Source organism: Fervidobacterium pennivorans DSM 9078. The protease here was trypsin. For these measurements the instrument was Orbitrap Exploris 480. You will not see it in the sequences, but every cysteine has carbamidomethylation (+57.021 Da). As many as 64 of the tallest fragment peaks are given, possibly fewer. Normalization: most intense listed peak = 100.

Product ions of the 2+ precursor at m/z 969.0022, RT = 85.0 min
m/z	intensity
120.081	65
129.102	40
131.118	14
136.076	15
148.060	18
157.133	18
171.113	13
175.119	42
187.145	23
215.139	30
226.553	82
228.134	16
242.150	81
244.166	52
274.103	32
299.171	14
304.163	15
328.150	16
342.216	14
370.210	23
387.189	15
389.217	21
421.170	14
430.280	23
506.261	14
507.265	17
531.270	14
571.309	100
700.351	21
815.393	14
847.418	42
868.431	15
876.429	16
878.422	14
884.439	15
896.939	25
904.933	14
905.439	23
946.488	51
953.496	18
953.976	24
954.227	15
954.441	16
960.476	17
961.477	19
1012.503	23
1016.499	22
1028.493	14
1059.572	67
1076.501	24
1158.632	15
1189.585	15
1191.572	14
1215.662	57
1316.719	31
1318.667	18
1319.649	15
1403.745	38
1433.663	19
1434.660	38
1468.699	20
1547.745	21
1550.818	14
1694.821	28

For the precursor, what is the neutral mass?
It comes to 1935.990 Da, via (m/z − 1.00728) × 2.

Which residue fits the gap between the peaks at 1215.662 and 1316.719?
They sit 101.057 apart, and that matches threonine (T) (residue mass 101.048).

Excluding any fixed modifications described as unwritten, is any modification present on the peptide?
No.

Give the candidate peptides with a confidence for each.
LTGDFSTGVIVFEPTEPK
Chance of being right: 99%

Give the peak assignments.
120.081 [F immonium]; 129.102 [y1-H2O]; 187.145 [a2]; 215.139 [b2]; 244.166 [y2]; 274.103 [internal-TGD]; 328.150 [internal-EPT]; 387.189 [b4]; 421.170 [internal-TGDF]; 571.309 [y5]; 700.351 [y6]; 847.418 [y7]; 878.422 [b9]; 946.488 [y8]; 960.476 [precursor-NH3(2+)]; 1059.572 [y9]; 1158.632 [y10]; 1215.662 [y11]; 1316.719 [y12]; 1403.745 [y13]; 1550.818 [y14]